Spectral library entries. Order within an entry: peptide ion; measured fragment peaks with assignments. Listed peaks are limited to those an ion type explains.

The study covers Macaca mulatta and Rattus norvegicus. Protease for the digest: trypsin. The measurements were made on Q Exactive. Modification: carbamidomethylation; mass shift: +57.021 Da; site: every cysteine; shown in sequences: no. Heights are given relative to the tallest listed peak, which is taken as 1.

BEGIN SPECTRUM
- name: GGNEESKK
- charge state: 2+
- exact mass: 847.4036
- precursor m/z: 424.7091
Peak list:
84.045(0.078) (imm. E-H2O)
84.081(0.640) (imm. K-NH3)
87.055(0.807) (a2)
102.054(0.171) (imm. E)
115.050(0.442) (b2)
129.102(1.000) (y1-H2O)
130.086(0.454) (y1-NH3)
147.112(0.598) (y1)
172.071(0.064) (int GN)
216.134(0.083) (int SK)
229.094(0.139) (b3)
244.091(0.051) (int NE)
275.205(0.180) (y2)
301.658(0.048) (y5-H2O++)
341.107(0.069) (b4-NH3)
345.174(0.048) (int ESK)
359.172(0.080) (y6-NH3++)
362.238(0.218) (y3)
367.686(0.070) (y6++)
387.189(0.052) (y7-H2O++)
387.686(0.162) (y7-NH3++)
396.199(0.286) (y7++)
415.700(0.056) (prec-H2O++)
416.197(0.163) (prec-NH3++)
473.268(0.080) (y4-H2O)
491.280(0.267) (y4)
602.306(0.139) (y5-H2O)
620.320(0.254) (y5)
717.339(0.072) (y6-NH3)
END SPECTRUM
Confidence in the match: 99%

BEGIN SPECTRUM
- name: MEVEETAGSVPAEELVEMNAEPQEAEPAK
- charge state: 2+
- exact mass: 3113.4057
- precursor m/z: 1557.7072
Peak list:
261.088(0.056) (b2)
298.138(0.053) (int PAE)
315.201(0.327) (y3)
358.159(0.056) (int EVE)
360.157(0.074) (b3)
426.237(0.058) (y4-H2O)
427.183(0.042) (int PAEE)
487.199(0.051) (int EVEE)
489.200(0.062) (b4)
515.281(0.056) (y5)
555.238(0.182) (int PQEAE)
618.241(0.051) (b5)
639.333(0.120) (int PAEELV)
772.314(0.126) (b7-H2O)
829.334(0.071) (b8-H2O)
847.340(0.058) (b8)
869.433(0.971) (y8)
916.365(0.264) (b9-H2O)
934.373(0.047) (b9)
998.472(0.251) (y9)
1015.434(0.145) (b10-H2O)
1069.507(0.112) (y10)
1183.561(0.211) (y11)
1314.589(0.176) (y12)
1443.639(0.190) (y13)
1542.715(0.137) (y14)
1655.793(0.057) (y15)
2081.982(1.000) (y19)
2181.010(0.046) (y20)
END SPECTRUM
Confidence in the match: 99%

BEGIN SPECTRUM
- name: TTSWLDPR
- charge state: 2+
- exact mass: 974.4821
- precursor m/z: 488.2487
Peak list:
70.066(0.337) (imm. P)
74.061(0.107) (a1)
86.097(0.665) (imm. L/I)
88.040(0.065) (imm. D)
159.091(0.148) (imm. W)
175.107(0.141) (a2)
175.121(0.164) (y1)
185.092(0.072) (b2-H2O)
203.103(0.073) (b2)
246.124(0.031) (int SW-CO)
255.145(0.026) (y2-NH3)
272.123(0.067) (b3-H2O)
272.171(1.000) (y2)
274.118(0.078) (int SW)
500.280(0.025) (y4)
773.394(0.122) (y6)
END SPECTRUM
Confidence in the match: 95%